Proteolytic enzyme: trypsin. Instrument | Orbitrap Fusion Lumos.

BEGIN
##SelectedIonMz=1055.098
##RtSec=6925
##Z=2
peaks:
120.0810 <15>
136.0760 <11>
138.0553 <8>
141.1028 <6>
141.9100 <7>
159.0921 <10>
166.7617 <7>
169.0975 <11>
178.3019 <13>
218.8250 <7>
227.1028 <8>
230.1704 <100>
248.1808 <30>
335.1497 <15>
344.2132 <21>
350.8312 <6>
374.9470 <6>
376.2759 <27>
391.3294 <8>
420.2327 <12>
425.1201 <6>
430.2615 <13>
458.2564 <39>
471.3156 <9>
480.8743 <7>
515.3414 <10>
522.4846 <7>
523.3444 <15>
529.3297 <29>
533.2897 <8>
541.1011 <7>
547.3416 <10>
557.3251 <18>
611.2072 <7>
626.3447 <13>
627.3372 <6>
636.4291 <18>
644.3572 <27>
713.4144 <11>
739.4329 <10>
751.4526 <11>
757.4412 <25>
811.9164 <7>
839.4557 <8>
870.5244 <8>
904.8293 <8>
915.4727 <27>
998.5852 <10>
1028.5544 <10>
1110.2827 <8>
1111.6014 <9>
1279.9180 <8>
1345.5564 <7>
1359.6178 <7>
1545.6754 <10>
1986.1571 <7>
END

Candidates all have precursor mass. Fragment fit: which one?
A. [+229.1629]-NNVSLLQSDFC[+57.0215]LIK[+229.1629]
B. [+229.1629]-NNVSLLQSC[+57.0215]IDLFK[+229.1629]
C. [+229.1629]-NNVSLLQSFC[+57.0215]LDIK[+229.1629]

[+229.1629]-NNVSLLQSC[+57.0215]IDLFK[+229.1629], candidate B.

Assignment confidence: 0.99
Fragment assignments: {"376.2759": "y1", "523.3444": "y2", "636.4291": "y3", "751.4526": "y4", "1111.6014": "y7", "344.2132": "b1", "458.2564": "b2", "557.3251": "b3", "644.3572": "b4", "757.4412": "b5", "870.5244": "b6", "998.5852": "b7", "626.3447": "b4-H2O", "739.4329": "b5-H2O", "430.2615": "a2", "529.3297": "a3", "120.0810": "Imm-F", "230.1704": "whole tag"}